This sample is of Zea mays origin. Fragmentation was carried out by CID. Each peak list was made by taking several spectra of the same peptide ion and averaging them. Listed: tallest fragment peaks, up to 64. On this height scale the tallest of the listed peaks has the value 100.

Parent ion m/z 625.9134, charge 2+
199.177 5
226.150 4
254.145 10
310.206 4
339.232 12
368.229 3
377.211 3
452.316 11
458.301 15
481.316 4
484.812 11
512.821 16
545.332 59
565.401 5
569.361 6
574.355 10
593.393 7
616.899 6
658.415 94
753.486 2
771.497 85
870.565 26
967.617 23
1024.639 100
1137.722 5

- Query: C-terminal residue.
  Arginine (R)

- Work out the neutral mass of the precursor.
  Computed: 1249.812 Da. Method: (m/z − 1.00728) × 2.

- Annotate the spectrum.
  458.301 is y4; 545.332 is y5 +S; 658.415 is y6 +L; 771.497 is y7 +I; 870.565 is y8 +V; 967.617 is y9 +P; 1024.639 is y10 +G; 512.821 is y10++; 1137.722 is y11 +I; 569.361 is y11++; 593.393 is b6; 753.486 is y7-H2O; 199.177 is a2; 565.401 is a6; 616.899 is prec-H2O++; 254.145 is internal GPV; 310.206 is internal PVI

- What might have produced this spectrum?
  1. LIGPVILSGILR 99%

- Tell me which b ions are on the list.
  b6.